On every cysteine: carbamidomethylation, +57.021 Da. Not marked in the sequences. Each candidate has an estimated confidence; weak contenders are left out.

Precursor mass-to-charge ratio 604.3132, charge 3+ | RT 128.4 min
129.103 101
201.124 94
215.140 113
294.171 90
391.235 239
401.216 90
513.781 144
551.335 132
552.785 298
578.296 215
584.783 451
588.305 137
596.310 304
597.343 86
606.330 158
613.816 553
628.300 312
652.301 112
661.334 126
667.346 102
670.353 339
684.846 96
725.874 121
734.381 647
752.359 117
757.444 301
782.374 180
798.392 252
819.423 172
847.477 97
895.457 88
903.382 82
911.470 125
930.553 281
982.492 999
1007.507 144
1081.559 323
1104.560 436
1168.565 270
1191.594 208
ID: EVTLLSPCLHM(+15.99)LPER - confident
Modified residues: oxidation on M11
Chemical formula: C78H131N21O24S2
Calculated monoisotopic mass: 1809.9117 Da
From protein: Lysine--tRNA ligase (BN1205_043580, B9Q018)
Organism: Toxoplasma gondii
Peak assignments: a2 at 201.124; y3 at 401.216; y9-CH4SO++ at 552.785; y9++ at 584.783; y10++ at 628.300; y5 at 661.334; y11++ at 684.846; y6 at 798.392; y7-CH4SO at 847.477; y7 at 911.470; y8-CH4SO at 1007.507; y9-CH4SO at 1104.560; y9 at 1168.565; y10-CH4SO at 1191.594

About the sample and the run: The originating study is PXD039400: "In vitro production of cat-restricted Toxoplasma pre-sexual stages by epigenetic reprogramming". Species listed for the study: Homo sapiens and Toxoplasma gondii RH. Experimental condition: strain: RH AP2XII-1 mAID / AP2XI-2 mAID; material: infected human foreskin fibroblast cells; genotype: AP2XII-1 and AP2XI-2 conditional double knockdown (auxin-inducible degron); treatment: indole-3-acetic acid (AP2 depletion); time: 48 h; medium: DMEM with 10% fetal bovine serum. The enzyme used for digestion was trypsin. The data come from Q Exactive HF.